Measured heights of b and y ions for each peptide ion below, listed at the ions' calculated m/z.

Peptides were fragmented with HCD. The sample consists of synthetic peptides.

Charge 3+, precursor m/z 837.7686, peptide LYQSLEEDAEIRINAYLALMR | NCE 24
(175.119;10) "y1"
(277.155;25) "b2"
(405.213;19) "b3"
(492.245;7) "b4"
(605.329;8) "b5"
(610.850;10) "y10++"
(667.392;10) "y11++"
(724.357;7) "b12++"
(731.914;11) "y12++"
(766.428;6) "y6"
(767.432;14) "y13++"
(824.946;22) "y14++"
(889.467;35) "y15++"
(953.988;95) "y16++"
(954.971;9) "b16++"
(1010.530;35) "y17++"
(1054.046;100) "y18++"
(1118.076;76) "y19++"
(1199.607;12) "y20++"

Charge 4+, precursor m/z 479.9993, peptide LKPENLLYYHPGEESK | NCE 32
(147.113;17) "y1"
(234.145;31) "y2"
(242.186;7) "b2"
(291.666;4) "b5++"
(323.656;13) "y6++"
(348.208;3) "b6++"
(363.187;6) "y3"
(370.501;3) "y9+++"
(392.185;32) "y7++"
(468.282;4) "b4"
(473.717;20) "y8++"
(549.251;13) "y5"
(555.249;62) "y9++"
(559.270;7) "y14+++"
(582.325;25) "b5"
(601.969;8) "y15+++"
(611.791;31) "y10++"
(646.304;100) "y6"
(668.333;5) "y11++"
(695.409;18) "b6"
(783.363;18) "y7"
(946.427;8) "y8"

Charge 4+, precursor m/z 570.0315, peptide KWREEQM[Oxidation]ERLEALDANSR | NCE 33
(158.094;5) "b2++"
(175.119;22) "y1"
(188.601;1) "y3++"
(224.119;2) "y4++"
(236.145;1) "b3++"
(262.151;13) "y2"
(281.633;3) "y5++"
(300.666;1) "b4++"
(315.182;1) "b2"
(338.175;3) "y6++"
(365.188;4) "b5++"
(376.194;36) "y3"
(429.217;4) "b6++"
(430.540;1) "b9+++"
(447.231;70) "y4"
(468.235;1) "b10+++"
(474.233;1) "y12+++"
(502.735;1) "b7++"
(511.249;12) "b11+++"
(516.919;1) "y13+++"
(534.928;12) "b12+++"
(562.258;100) "y5"
(572.623;1) "b13+++"
(572.807;5) "y10++"
(600.325;2) "b4"
(610.965;9) "b14+++"
(634.644;1) "b15+++"
(637.328;7) "y11++"
(645.306;2) "b9++"
(654.981;8) "y16+++"
(675.342;11) "y6"
(701.848;1) "b10++"
(710.846;5) "y12++"
(717.008;52) "y17+++"
(729.368;3) "b5"
(746.379;7) "y7"
(766.370;17) "b11++"
(774.875;2) "y13++"
(801.888;21) "b12++"
(857.426;1) "b6"
(858.430;4) "b13++"
(875.422;6) "y8"
(915.944;6) "b14++"
(988.506;1) "y9"